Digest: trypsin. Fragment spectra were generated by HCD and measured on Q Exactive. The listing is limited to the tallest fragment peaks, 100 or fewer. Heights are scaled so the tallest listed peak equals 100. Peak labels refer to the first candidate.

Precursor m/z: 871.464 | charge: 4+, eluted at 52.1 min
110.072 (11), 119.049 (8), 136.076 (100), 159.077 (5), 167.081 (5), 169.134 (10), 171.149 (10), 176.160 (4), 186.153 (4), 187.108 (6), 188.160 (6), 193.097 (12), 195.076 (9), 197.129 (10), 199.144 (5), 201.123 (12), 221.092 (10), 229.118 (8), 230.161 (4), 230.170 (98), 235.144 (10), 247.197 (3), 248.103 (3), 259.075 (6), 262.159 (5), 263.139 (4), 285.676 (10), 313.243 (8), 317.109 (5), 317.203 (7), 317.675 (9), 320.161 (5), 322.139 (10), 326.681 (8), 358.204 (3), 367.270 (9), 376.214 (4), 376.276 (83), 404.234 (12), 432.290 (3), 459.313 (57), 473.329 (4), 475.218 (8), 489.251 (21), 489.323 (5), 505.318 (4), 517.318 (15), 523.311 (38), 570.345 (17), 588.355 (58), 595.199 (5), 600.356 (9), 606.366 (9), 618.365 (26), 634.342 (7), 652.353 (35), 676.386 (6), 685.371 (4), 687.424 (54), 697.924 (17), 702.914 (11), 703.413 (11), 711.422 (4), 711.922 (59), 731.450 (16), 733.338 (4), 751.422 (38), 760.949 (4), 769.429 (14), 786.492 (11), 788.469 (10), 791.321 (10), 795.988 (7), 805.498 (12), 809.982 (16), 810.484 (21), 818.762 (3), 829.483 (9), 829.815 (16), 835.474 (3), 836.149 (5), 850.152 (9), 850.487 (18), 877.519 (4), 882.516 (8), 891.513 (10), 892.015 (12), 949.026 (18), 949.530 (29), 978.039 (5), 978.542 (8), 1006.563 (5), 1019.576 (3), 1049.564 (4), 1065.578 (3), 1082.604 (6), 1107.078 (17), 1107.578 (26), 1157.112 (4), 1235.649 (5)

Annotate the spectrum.
136.08: imm Y, 159.08: int(TG), 169.13: int(PV-CO), 171.15: int(VV-CO), 193.10: int(GY-CO), 197.13: int(PV), 199.14: int(VV), 201.12: int(SI), 221.09: int(GY), 229.12: int(VE), 230.16: y(2)-CH4SO++, 230.17: intact tag, 235.14: int(VY-CO), 248.10: int(GW[+3.9949]), 262.16: y(2)++, 263.14: int(VY), 317.11: int(DGGS), 317.20: b(1), 317.68: y(3)-H2O++, 320.16: int(GYV), 322.14: int(TGY), 326.68: y(3)++, 376.21: y(4)++, 376.28: y(1), 404.23: b(2), 459.31: y(2)-CH4SO, 475.22: int(PVYD), 489.32: a(3), 517.32: b(3), 523.31: y(2), 588.36: y(3)-CH4SO, 600.36: b(4)-H2O, 618.37: b(4), 634.34: y(3)-H2O, 652.35: y(3), 687.42: y(4)-CH4SO, 702.91: b(9)-H2O++, 703.41: b(9)-NH3++, 711.92: b(9)++, 731.45: b(5), 751.42: y(4), 786.49: y(5)-CH4SO, 788.47: b(6), 809.98: b(11)++, 810.48: b(11)++ iso1, 850.49: y(5), 882.52: b(12)-H2O++, 891.51: b(12)++, 892.02: b(12)++ iso1, 949.03: b(13)++, 949.53: b(13)++ iso1, 978.54: b(7), 1049.56: b(16)++, 1065.58: b(8), 1107.08: b(17)++, 1107.58: b(17)++ iso1, 1235.65: b(20)++

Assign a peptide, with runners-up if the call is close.
[+229.1629]-SSITLGW[+3.9949]SK[+229.1629]PVYDGGSDVTGYVVEM[+15.9949]K[+229.1629] (90%)

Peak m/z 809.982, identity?
The peak at m/z 809.982 comes from b(11)++, that is, the first 11 residues (SSITLGWSKPV), charge 2+.

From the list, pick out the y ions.
y1, y2, y3, y4 and y5.

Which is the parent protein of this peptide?
Titin (Ttn, A2ASS6), residues 28970 to 28995.